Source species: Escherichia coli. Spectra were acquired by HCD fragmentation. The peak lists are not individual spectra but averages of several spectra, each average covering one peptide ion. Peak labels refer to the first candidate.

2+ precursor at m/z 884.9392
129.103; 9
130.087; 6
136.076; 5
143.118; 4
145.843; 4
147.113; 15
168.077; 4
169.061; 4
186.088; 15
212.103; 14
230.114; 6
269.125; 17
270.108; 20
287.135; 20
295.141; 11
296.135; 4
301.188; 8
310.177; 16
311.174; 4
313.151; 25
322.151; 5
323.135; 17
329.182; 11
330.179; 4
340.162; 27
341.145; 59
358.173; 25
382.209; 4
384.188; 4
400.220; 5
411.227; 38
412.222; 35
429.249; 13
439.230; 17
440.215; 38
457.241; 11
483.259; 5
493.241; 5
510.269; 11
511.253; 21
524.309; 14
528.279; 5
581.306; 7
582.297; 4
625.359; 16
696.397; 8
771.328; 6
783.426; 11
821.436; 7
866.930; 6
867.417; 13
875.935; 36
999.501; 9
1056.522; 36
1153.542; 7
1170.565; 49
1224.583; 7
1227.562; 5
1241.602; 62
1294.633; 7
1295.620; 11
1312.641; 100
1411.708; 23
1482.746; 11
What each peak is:
147.113 → y1 +K
310.177 → y2 +Y
411.227 → y3 +T
524.309 → y4 +I
625.359 → y5 +T
696.397 → y6 +A
783.426 → y7 +S
999.501 → y9 +DT
1056.522 → y10 +G
1170.565 → y11 +N
1241.602 → y12 +A
1312.641 → y13 +A
1411.708 → y14 +V
1482.746 → y15 +A
186.088 → b2 +QG
287.135 → b3 +T
358.173 → b4 +A
457.241 → b5 +V
528.279 → b6 +A
129.103 → y1-H2O
130.087 → y1-NH3
1153.542 → y11-NH3
1224.583 → y12-NH3
1294.633 → y13-H2O
1295.620 → y13-NH3
168.077 → b2-H2O
169.061 → b2-NH3
269.125 → b3-H2O
270.108 → b3-NH3
340.162 → b4-H2O
341.145 → b4-NH3
439.230 → b5-H2O
440.215 → b5-NH3
510.269 → b6-H2O
511.253 → b6-NH3
581.306 → b7-H2O
1227.562 → b14-H2O
330.179 → a4
429.249 → a5
875.935 → p-H2O++
212.103 → internal GTA-H2O
230.114 → internal GTA
329.182 → internal GTAV
136.076 → immonium Y
311.174 → y2 isotope
First choice: QGTAVAANGDTSATITYK
Confidence: 0.99
Mods: none | Calculated monoisotopic mass: 1767.8639 Da | Backbone bonds with an ion: 15 of 17